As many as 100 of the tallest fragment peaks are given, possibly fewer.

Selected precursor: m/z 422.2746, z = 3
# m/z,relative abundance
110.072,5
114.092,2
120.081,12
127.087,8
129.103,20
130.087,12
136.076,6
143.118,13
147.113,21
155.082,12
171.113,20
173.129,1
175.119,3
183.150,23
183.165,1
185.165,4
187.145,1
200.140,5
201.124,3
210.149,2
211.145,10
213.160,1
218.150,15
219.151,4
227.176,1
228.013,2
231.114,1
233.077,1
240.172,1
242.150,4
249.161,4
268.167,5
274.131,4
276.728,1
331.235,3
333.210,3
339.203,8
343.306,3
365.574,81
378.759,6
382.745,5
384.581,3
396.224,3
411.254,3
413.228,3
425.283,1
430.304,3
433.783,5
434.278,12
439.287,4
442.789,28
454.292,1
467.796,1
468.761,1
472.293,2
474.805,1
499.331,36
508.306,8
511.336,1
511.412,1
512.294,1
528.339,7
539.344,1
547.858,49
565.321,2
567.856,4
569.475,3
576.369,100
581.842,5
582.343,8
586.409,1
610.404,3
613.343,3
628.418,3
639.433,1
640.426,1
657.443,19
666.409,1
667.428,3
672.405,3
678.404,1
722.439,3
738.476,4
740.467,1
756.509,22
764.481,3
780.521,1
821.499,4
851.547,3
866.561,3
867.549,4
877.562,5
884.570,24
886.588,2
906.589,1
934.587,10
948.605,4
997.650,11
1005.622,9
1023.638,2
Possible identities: {"LGPLQVARVLAK": "99%"}
Mods: none | Chemical formula: C58H105N17O14 | Calculated mass: 1263.8027 Da | Error: -0.6 ppm | Bonds covered: 11 of 11 | Precursor neutral mass: 1263.802 Da
Assigned peaks:
147.113: y_1
218.150: y_2
331.235: y_3
430.304: y_4
586.409: y_5
657.443: y_6
756.509: y_7
378.759: y_7^2
884.570: y_8
442.789: y_8^2
997.650: y_9
499.331: y_9^2
547.858: y_10^2
365.574: y_10^3
576.369: y_11^2
384.581: y_11^3
171.113: b_2
268.167: b_3
934.587: b_9
467.796: b_9^2
129.103: y_1-18
130.087: y_1-17
200.140: y_2-18
201.124: y_2-17
867.549: y_8-17
434.278: y_8-17^2
539.344: y_10-17^2
567.856: y_11-17^2
143.118: a_2
240.172: a_3
906.589: a_9
127.087: int GP-28
155.082: int GP
183.150: int PL-28
185.165: int VL-28
211.145: int PL
213.160: int VL
242.150: int LQ
339.203: int PLQ
396.224: int GPLQ

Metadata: Organism(s): Homo sapiens. Proteins were digested with trypsin. Ion dissociation was performed by HCD.